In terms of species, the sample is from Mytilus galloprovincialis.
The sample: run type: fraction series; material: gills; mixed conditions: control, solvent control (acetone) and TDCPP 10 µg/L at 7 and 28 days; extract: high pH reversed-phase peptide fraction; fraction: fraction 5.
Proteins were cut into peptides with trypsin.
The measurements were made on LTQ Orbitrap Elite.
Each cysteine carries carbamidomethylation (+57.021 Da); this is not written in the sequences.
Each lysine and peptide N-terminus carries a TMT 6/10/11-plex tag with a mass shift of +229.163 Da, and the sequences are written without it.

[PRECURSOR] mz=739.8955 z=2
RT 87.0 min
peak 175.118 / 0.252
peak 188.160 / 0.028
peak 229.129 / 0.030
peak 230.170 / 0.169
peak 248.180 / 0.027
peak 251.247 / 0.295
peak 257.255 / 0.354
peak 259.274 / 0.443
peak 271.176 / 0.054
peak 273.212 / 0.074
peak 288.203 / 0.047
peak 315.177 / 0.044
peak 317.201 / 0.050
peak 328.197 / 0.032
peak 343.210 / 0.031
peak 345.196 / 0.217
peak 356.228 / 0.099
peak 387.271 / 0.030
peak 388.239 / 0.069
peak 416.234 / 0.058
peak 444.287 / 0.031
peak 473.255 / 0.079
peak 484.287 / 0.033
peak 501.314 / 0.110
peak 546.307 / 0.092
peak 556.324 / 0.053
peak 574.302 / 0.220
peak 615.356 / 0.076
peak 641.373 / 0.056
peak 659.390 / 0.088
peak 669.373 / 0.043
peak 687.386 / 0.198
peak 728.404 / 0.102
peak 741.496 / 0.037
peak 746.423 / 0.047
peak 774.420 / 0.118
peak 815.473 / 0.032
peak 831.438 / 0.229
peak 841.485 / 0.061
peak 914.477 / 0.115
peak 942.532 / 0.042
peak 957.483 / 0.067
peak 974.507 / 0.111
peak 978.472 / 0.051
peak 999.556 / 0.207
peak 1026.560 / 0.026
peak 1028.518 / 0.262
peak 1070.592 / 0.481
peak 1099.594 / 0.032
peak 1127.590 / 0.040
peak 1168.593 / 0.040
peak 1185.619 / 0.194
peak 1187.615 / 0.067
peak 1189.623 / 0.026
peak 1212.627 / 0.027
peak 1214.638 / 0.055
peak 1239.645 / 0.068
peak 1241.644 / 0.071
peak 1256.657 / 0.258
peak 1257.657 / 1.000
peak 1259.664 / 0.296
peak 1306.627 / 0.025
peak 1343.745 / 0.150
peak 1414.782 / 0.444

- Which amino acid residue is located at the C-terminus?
  Arginine (R)

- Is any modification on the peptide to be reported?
  Yes, it carries oxidation on M8.

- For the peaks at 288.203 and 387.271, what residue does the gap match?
  Difference 99.068, in line with valine (V) (residue mass 99.068).

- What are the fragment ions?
  y1 = 175.118, y2 = 288.203, y3 = 387.271, y4 = 501.314, b1 = 345.196, b2 = 416.234, b3 = 473.255, b4 = 574.302, b5 = 687.386, b6 = 774.420, b7 = 831.438, b8 = 978.472, y2-NH3 = 271.176, y4-NH3 = 484.287, y6-CH4SO = 641.373, y7-CH4SO = 728.404, y8-CH4SO = 841.485, y9-CH4SO = 942.532, y10-CH4SO = 999.556, y11-CH4SO = 1070.592, b5-H2O = 669.373, b8-CH4SO = 914.477, b9-CH4SO = 1028.518, b10-CH4SO = 1127.590, a1 = 317.201, a2 = 388.239, a4 = 546.307, a5 = 659.390, a6 = 746.423, intact tag = 230.170

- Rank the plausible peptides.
  DAGTISGM(ox)NVLR [99%]

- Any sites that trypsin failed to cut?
  None present.

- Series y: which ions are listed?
  y1, y2, y3 and y4.

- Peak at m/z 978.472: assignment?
  m/z 978.472 is assigned as b8, that is, the first 8 residues (DAGTISGM), charge 1+.

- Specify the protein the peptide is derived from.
  HSP70 (HSP70, Q5I2A7), residues 161 to 172; number of other genes with the same peptide: 2.